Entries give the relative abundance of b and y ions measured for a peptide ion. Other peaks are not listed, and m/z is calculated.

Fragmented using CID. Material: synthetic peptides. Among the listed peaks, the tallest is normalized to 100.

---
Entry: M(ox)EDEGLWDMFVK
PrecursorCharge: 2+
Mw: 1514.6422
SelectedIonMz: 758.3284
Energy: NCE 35
MZ: [246.181, 277.085, 392.112, 393.250, 413.202, 498.255, 521.155, 524.290, 578.176, 620.289, 639.317, 684.811, 691.260, 825.396, 877.340, 938.480, 992.367, 995.502, 1123.407, 1124.544, 1239.571, 1270.475, 1368.614, 1369.544]
ab: [5, 12, 17, 19, 1, 2, 21, 27, 6, 1, 59, 1, 24, 100, 16, 20, 14, 77, 12, 37, 47, 10, 4, 19]
ion: ["y2", "b2", "b3", "y3", "y6++", "y8++", "b4", "y4", "b5", "y10++", "y5", "y11++", "b6", "y6", "b7", "y7", "b8", "y8", "b9", "y9", "y10", "b10", "y11", "b11"]

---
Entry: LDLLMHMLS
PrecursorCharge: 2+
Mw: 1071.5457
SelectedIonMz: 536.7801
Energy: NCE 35
MZ: [219.134, 229.118, 244.120, 342.202, 350.174, 362.197, 366.183, 422.725, 427.717, 455.286, 480.238, 484.259, 487.233, 586.327, 618.274, 723.386, 731.358, 844.442, 854.426, 959.469, 967.510]
ab: [3, 11, 1, 15, 2, 1, 1, 7, 15, 12, 9, 100, 11, 5, 24, 6, 17, 22, 25, 3, 30]
ion: ["y2", "b2", "y4++", "b3", "y3", "b6++", "y6++", "y7++", "b7++", "b4", "y8++", "b8++", "y4", "b5", "y5", "b6", "y6", "y7", "b7", "y8", "b8"]

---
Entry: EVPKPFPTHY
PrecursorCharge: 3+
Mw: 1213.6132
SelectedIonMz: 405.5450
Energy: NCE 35
MZ: [182.081, 229.118, 259.124, 276.163, 319.140, 326.171, 349.697, 381.184, 398.224, 420.188, 445.232, 454.266, 493.758, 517.241, 517.277, 543.293, 551.319, 664.309, 698.387, 761.362, 896.488]
ab: [1, 2, 22, 1, 1, 1, 1, 1, 1, 3, 19, 1, 100, 30, 30, 1, 1, 1, 1, 2, 1]
ion: ["y1", "b2", "y4++", "b5++", "y2", "b3", "b6++", "y6++", "b7++", "y3", "y7++", "b4", "y8++", "y4", "b9++", "y9++", "b5", "y5", "b6", "y6", "b8"]

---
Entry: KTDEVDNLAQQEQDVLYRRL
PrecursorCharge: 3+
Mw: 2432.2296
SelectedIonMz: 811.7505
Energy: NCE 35
MZ: [230.150, 287.148, 288.203, 304.187, 345.177, 410.264, 444.304, 458.225, 467.777, 474.219, 493.743, 531.806, 557.772, 573.288, 596.328, 607.367, 660.357, 686.323, 688.315, 720.452, 724.386, 750.352, 759.905, 807.866, 819.520]
ab: [1, 1, 3, 1, 12, 83, 5, 5, 8, 8, 2, 27, 1, 15, 7, 5, 17, 11, 51, 5, 31, 7, 100, 1, 32]
ion: ["b2", "b5++", "y2", "y4++", "b3", "y6++", "y3", "b8++", "y7++", "b4", "b9++", "y8++", "b10++", "b5", "y9++", "y4", "y10++", "b12++", "b6", "y5", "y11++", "b13++", "y12++", "b14++", "y6"]

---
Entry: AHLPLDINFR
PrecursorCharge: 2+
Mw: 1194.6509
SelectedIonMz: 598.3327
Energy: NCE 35
MZ: [175.119, 209.103, 322.187, 324.179, 332.674, 389.216, 419.240, 436.230, 437.743, 494.285, 511.277, 532.324, 549.314, 562.814, 647.351, 664.341, 760.435, 777.425, 874.478, 987.562, 1021.547]
ab: [1, 24, 50, 1, 1, 1, 1, 1, 1, 6, 1, 1, 7, 3, 5, 2, 1, 2, 100, 26, 1]
ion: ["y1", "b2", "y2", "b6++", "y5++", "y6++", "b4", "y3", "y7++", "y8++", "b9++", "b5", "y4", "y9++", "b6", "y5", "b7", "y6", "y7", "y8", "b9"]

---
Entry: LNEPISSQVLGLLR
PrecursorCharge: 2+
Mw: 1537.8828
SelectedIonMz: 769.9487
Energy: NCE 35
MZ: [228.134, 288.203, 357.177, 401.287, 443.279, 454.230, 458.309, 486.795, 543.338, 567.314, 571.393, 591.864, 654.346, 656.385, 670.461, 713.407, 741.378, 798.520, 869.436, 885.552, 968.505, 972.584, 1081.589, 1085.668, 1138.610, 1182.720, 1251.694, 1311.763, 1364.778, 1425.806]
ab: [7, 12, 21, 8, 1, 3, 43, 1, 1, 10, 25, 43, 7, 26, 16, 10, 28, 18, 4, 21, 15, 45, 19, 5, 3, 100, 10, 13, 8, 1]
ion: ["b2", "y2", "b3", "y3", "y8++", "b4", "y4", "y9++", "y10++", "b5", "y5", "y11++", "b6", "y12++", "y6", "y13++", "b7", "y7", "b8", "y8", "b9", "y9", "b10", "y10", "b11", "y11", "b12", "y12", "b13", "y13"]

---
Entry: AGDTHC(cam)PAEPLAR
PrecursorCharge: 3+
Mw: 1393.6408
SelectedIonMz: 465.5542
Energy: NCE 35
MZ: [129.066, 175.119, 180.124, 228.650, 244.093, 246.156, 321.619, 345.140, 359.240, 370.145, 377.216, 405.664, 456.293, 457.232, 470.185, 482.199, 518.711, 575.253, 576.285, 585.336, 610.772, 633.798, 642.230, 656.373, 662.309, 739.283, 753.425, 810.320, 913.456, 939.362]
ab: [1, 2, 1, 9, 2, 2, 1, 1, 6, 1, 2, 8, 100, 11, 1, 1, 1, 2, 2, 7, 1, 9, 6, 1, 2, 1, 2, 2, 1, 3]
ion: ["b2", "y1", "y3++", "y4++", "b3", "y2", "b6++", "b4", "y3", "b7++", "y7++", "b8++", "y4", "y8++", "b9++", "b5", "b10++", "b11++", "y10++", "y5", "b12++", "y11++", "b6", "y6", "y12++", "b7", "y7", "b8", "y8", "b9"]

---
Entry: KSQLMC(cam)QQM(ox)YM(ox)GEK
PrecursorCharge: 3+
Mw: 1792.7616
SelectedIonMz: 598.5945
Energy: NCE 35
MZ: [167.092, 216.134, 229.142, 276.155, 294.662, 322.141, 333.177, 344.193, 374.678, 395.659, 438.707, 457.277, 459.688, 480.212, 502.736, 523.718, 576.254, 588.317, 603.733, 643.276, 657.786, 669.253, 725.795, 731.303, 748.348, 759.814, 790.311, 824.335, 833.341, 876.407, 918.370, 1004.465, 1046.428, 1151.501, 1206.459, 1314.564]
ab: [1, 5, 1, 4, 2, 3, 32, 13, 8, 8, 19, 46, 33, 28, 39, 20, 64, 100, 2, 77, 10, 69, 22, 35, 30, 9, 98, 61, 11, 25, 36, 7, 5, 1, 1, 1]
ion: ["y3++", "b2", "b4++", "y2", "b5++", "y5++", "y3", "b3", "b6++", "y6++", "b7++", "b4", "y7++", "y4", "b8++", "y8++", "b9++", "b5", "y9++", "y5", "b10++", "y10++", "y11++", "b11++", "b6", "b12++", "y6", "b13++", "y13++", "b7", "y7", "b8", "y8", "b9", "y9", "b10"]

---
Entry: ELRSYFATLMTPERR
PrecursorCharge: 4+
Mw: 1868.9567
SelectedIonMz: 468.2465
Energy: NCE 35
MZ: [166.114, 175.119, 186.443, 200.121, 220.126, 230.635, 243.134, 263.806, 279.161, 301.501, 325.169, 329.685, 331.220, 335.183, 358.862, 398.703, 399.235, 407.885, 434.222, 451.747, 484.745, 486.267, 537.790, 541.287, 543.284, 557.315, 611.324, 649.330, 657.332, 736.372, 770.379, 789.404, 796.399, 867.436, 968.484, 1081.568]
ab: [1, 2, 1, 1, 1, 1, 1, 1, 2, 4, 4, 8, 3, 42, 29, 17, 17, 31, 18, 54, 7, 3, 100, 11, 5, 2, 34, 4, 1, 1, 1, 1, 4, 3, 1, 1]
ion: ["y2++", "y1", "y4+++", "b3++", "y5+++", "y3++", "b2", "y6+++", "y4++", "y7+++", "b5++", "y5++", "y2", "y8+++", "y9+++", "b6++", "b3", "y10+++", "b7++", "y7++", "b8++", "b4", "y9++", "b9++", "y13+++", "y4", "y10++", "b5", "b11++", "y12++", "b13++", "y6", "b6", "b7", "b8", "b9"]

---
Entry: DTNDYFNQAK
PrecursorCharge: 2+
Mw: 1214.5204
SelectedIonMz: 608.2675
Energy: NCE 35
MZ: [217.082, 218.150, 304.164, 331.125, 346.208, 443.209, 446.152, 460.251, 500.230, 550.754, 756.284, 770.383, 870.326, 885.410, 998.385, 999.453, 1069.422]
ab: [18, 19, 1, 9, 22, 8, 53, 89, 74, 16, 33, 100, 11, 64, 22, 67, 20]
ion: ["b2", "y2", "y5++", "b3", "y3", "y7++", "b4", "y4", "y8++", "y9++", "b6", "y6", "b7", "y7", "b8", "y8", "b9"]

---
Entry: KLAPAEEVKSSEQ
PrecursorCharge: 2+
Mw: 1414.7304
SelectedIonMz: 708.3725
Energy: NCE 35
MZ: [242.186, 276.119, 313.223, 339.177, 363.151, 370.203, 410.276, 450.183, 468.219, 481.313, 483.785, 503.738, 527.301, 552.264, 570.817, 578.278, 587.783, 610.356, 635.338, 644.325, 677.346, 739.398, 806.389, 838.467, 935.432, 966.562, 1006.469, 1053.594, 1103.521, 1140.626, 1174.559, 1269.668, 1287.643]
ab: [5, 1, 25, 1, 1, 1, 1, 4, 1, 5, 1, 1, 4, 18, 2, 22, 22, 16, 31, 5, 20, 17, 12, 43, 8, 29, 7, 4, 100, 6, 34, 5, 15]
ion: ["b2", "y2", "b3", "y6++", "y3", "b7++", "b4", "y4", "y8++", "b5", "b9++", "y9++", "b10++", "y10++", "b11++", "y5", "y11++", "b6", "b12++", "y12++", "y6", "b7", "y7", "b8", "y8", "b9", "y9", "b10", "y10", "b11", "y11", "b12", "y12"]

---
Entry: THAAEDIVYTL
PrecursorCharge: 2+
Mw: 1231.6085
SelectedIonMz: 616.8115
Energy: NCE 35
MZ: [233.150, 239.114, 310.151, 313.132, 381.188, 396.213, 419.209, 495.281, 500.740, 510.231, 551.264, 566.288, 608.365, 625.258, 723.392, 738.342, 837.410, 852.435, 923.472, 994.509, 1000.473, 1101.521]
ab: [20, 1, 1, 1, 1, 20, 1, 12, 18, 3, 100, 1, 31, 1, 1, 12, 45, 1, 1, 1, 38, 2]
ion: ["y2", "b2", "b3", "b6++", "b4", "y3", "b8++", "y4", "b9++", "b5", "b10++", "y10++", "y5", "b6", "y6", "b7", "b8", "y7", "y8", "y9", "b9", "b10"]